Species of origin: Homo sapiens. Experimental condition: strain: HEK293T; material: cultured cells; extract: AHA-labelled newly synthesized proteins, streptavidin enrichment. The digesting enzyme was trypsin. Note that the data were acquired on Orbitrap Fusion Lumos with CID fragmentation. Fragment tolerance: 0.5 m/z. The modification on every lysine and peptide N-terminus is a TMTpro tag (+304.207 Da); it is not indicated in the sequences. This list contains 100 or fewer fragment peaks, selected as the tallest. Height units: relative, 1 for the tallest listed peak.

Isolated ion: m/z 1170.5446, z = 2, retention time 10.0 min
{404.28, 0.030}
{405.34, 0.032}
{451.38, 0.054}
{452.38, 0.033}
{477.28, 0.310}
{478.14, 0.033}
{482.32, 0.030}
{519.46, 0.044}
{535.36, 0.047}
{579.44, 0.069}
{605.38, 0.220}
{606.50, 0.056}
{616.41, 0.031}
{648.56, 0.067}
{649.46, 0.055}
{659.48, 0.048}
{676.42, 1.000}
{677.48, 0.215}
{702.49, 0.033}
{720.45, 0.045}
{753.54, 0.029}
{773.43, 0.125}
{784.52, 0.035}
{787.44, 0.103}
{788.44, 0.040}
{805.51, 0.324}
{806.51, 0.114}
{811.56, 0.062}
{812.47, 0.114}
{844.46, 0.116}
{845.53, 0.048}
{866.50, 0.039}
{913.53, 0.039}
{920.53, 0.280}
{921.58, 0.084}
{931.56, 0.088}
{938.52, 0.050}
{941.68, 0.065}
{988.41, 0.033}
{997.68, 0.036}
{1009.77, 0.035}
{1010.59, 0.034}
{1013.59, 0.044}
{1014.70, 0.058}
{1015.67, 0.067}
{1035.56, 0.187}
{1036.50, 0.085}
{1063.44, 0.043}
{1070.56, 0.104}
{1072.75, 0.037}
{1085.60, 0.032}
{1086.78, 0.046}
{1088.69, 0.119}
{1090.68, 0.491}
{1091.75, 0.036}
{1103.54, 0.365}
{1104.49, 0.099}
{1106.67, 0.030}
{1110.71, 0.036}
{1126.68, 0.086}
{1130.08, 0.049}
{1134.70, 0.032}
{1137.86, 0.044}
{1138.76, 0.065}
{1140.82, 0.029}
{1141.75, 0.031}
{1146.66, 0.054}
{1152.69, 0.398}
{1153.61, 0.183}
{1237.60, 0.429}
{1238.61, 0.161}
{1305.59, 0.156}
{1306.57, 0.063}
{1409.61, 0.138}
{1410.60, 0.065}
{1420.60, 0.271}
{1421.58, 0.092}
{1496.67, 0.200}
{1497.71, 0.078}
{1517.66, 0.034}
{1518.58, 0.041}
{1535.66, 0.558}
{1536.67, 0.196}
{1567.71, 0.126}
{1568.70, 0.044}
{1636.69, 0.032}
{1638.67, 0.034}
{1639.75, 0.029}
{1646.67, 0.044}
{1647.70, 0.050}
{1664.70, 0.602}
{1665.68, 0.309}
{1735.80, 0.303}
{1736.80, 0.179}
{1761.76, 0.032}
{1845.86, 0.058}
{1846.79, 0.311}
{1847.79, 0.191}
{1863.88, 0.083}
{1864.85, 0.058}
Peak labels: 482.32 -> y4; 579.44 -> y5 +P; 676.42 -> y6 +P; 805.51 -> y7 +E; 920.53 -> y8 +D; 1035.56 -> y9 +D; 1237.60 -> y11 +SD; 1409.61 -> y13 +GD; 1496.67 -> y14 +S; 1567.71 -> y15 +A; 784.52 -> y15^2; 1638.67 -> y16 +A; 1735.80 -> y17 +P; 1863.88 -> y18 +Q; 477.28 -> b2 +GD; 605.38 -> b3 +Q; 702.49 -> b4 +P; 773.43 -> b5 +A; 844.46 -> b6 +A; 931.56 -> b7 +S; 988.41 -> b8 +G; 1103.54 -> b9 +D; 1305.59 -> b11 +SD; 1420.60 -> b12 +D; 1535.66 -> b13 +D; 1664.70 -> b14 +E; 1761.76 -> b15 +P; 659.48 -> y6-NH3; 787.44 -> y7-H2O; 1845.86 -> y18-H2O; 1846.79 -> y18-NH3; 913.53 -> b7-H2O; 1085.60 -> b9-H2O; 1517.66 -> b13-H2O; 1518.58 -> b13-NH3; 1646.67 -> b14-H2O; 1647.70 -> b14-NH3; 1636.69 -> a14; 478.14 -> b2 isotope; 606.50 -> b3 isotope; 677.48 -> y6 isotope; 806.51 -> y7 isotope; 845.53 -> b6 isotope; 921.58 -> y8 isotope; 1036.50 -> y9 isotope; 1104.49 -> b9 isotope; 1238.61 -> y11 isotope; 1306.57 -> b11 isotope; 1410.60 -> y13 isotope; 1421.58 -> b12 isotope; 1497.71 -> y14 isotope; 1536.67 -> b13 isotope; 1568.70 -> y15 isotope; 1639.75 -> y16 isotope; 1665.68 -> b14 isotope; 1736.80 -> y17 isotope; 1847.79 -> y18-NH3 isotope; 1864.85 -> y18 isotope
Top hit: GDQPAASGDSDDDEPPPLPR, 99%
PTMs: only the fixed ones; Formula: C91[13C]7H151N25[15N]2O39; Calculated mass: 2339.0838 Da; Precursor error: -3.9 ppm; Bonds covered: 14 of 19; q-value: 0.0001; Organism: Homo sapiens; Observed mass: 2339.075 Da